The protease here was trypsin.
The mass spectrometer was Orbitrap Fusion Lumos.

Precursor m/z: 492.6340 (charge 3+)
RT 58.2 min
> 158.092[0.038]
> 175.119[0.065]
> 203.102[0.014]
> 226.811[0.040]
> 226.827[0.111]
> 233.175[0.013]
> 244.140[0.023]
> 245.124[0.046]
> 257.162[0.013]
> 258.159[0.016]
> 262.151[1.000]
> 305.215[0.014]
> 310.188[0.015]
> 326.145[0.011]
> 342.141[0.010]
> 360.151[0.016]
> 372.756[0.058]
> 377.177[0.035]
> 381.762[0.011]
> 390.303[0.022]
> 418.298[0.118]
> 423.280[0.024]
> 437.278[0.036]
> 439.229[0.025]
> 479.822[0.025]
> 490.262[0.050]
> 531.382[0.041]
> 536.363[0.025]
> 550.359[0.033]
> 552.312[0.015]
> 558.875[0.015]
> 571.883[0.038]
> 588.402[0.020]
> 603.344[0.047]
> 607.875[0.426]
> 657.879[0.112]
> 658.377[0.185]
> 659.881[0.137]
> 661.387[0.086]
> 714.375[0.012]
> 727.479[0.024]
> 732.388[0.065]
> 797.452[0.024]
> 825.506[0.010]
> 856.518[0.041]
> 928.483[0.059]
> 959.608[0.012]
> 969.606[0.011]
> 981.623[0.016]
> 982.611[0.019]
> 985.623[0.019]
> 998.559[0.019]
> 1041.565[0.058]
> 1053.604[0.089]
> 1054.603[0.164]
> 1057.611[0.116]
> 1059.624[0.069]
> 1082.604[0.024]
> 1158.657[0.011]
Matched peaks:
y1 +R	175.119
y2 +S	262.151
y3 +D	377.177
y4 +I	490.262
y5 +I	603.344
y6 +E	732.388
b1 +(+304.21)-I	418.298
b2 +I	531.382
b3 +G	588.402
b4^2 +R	372.756
b5^2 +E	437.278
b7^2 +II	550.359
b8^2 +D	607.875
y1-17	158.092
y2-18	244.140
y2-17	245.124
y3-17	360.151
y6-18	714.375
y8-17	928.483
y9-17	1041.565
b4-17	727.479
b5-17	856.518
b6-17	969.606
a1	390.303
tag ion	305.215
Ranking:
  (+304.21)-IIGREIIDSR | almost certain, 99%
PTMs: a TMTpro tag on the N-terminus
Molecular formula: C58[13C]7H115N17[15N]2O19
Mass error: +0.6 ppm
Explained intensity: 61%
Bonds covered: 9 of 9
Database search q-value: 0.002
Observed mass: 1474.880 Da
Order taken from the database: none